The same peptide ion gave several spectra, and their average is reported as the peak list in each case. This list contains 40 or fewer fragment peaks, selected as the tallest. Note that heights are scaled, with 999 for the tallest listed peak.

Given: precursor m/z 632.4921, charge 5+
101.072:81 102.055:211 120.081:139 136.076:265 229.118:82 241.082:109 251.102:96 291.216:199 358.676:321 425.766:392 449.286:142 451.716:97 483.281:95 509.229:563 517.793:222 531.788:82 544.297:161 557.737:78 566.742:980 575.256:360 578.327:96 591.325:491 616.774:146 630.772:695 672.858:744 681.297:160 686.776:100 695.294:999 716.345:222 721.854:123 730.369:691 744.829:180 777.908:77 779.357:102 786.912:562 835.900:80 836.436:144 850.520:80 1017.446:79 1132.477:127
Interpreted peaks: y1 +K(itraq4) 291.216 | y3 +SA 449.286 | y4 +E 578.327 | y5 +K(itraq4) 850.520 | y5(2+) 425.766 | y6(2+) +D 483.281 | y10(2+) 779.357 | y11(2+) +L 835.900 | b4 544.297 | b6 +GD 716.345 | b6(2+) 358.676 | b7(2+) +W 451.716 | b8 +D 1017.446 | b8(2+) 509.229 | b9 +D 1132.477 | b9(2+) 566.742 | b10(2+) +Q 630.772 | b11(2+) +E 695.294 | b12(2+) +V 744.829 | y7-98(2+) 517.793 | y8-98(2+) 591.325 | y9-98(2+) 672.858 | y10-98(2+) 730.369 | y11-98(2+) 786.912 | b9-18(2+) 557.737 | b11-17(2+) 686.776 | internal-EV 229.118 | imm. Q 101.072 | imm. E 102.055 | imm. F 120.081 | imm. Y 136.076
Putative IDs:
#1 (itraq4)-GRADGDWDDQEVLDYFS(ph)DK(itraq4)ESAK(itraq4) - 99%
PTMs: an iTRAQ 4-plex tag on the N-terminus, phosphorylation on S17, an iTRAQ 4-plex tag on K19 and an iTRAQ 4-plex tag on K23 | Theoretical neutral mass: 3157.4243 Da | Intensity explained: 88% | Cleavages seen: 14 of 22 | Residues the ladder does not order: G1-D4, G5-D6, D14-S17, S21-A22

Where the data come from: The origin of the sample is Mus musculus. Which fragmentation method? HCD.